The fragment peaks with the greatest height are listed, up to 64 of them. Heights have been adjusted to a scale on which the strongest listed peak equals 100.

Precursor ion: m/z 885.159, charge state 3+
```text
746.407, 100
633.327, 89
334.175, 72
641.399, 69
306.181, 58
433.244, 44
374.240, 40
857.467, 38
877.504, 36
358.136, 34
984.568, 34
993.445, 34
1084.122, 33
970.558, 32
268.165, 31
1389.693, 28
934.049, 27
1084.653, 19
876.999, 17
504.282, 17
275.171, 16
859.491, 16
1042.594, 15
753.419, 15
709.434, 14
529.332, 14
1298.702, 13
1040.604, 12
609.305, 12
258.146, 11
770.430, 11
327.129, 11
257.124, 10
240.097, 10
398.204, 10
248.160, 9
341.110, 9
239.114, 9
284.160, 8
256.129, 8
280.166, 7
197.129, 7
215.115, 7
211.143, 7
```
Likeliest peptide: (+57.02)-IYVAELIQQLQQQALSEPAVVQK, leaning
Precursor neutral mass: 2652.455 Da
Fragment annotation: 275.171 is y2, 374.240 is y3, 641.399 is y6, 770.430 is y7, 857.467 is y8, 970.558 is y9, 334.175 is b2, 433.244 is b3, 504.282 is b4, 633.327 is b5, 746.407 is b6, 859.491 is b7, 258.146 is y2-NH3, 753.419 is y7-NH3, 306.181 is a2, 257.124 is internal-QQ, 268.165 is internal-PAV

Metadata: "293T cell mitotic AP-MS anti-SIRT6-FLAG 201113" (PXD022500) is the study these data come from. Sample species: Homo sapiens. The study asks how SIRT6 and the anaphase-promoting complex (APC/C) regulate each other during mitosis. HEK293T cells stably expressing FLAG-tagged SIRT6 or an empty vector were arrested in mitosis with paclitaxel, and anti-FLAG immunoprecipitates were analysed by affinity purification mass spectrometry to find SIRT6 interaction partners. Conditions of this sample: strain: HEK293T; material: cells; treatment: paclitaxel (mitotic arrest); time: mitosis; medium: DMEM with 10% fetal bovine serum; extract: anti-FLAG immunoprecipitation, in-gel digest. Proteolytic enzyme: trypsin. Fragmentation was carried out by HCD, with Q Exactive HF as the instrument.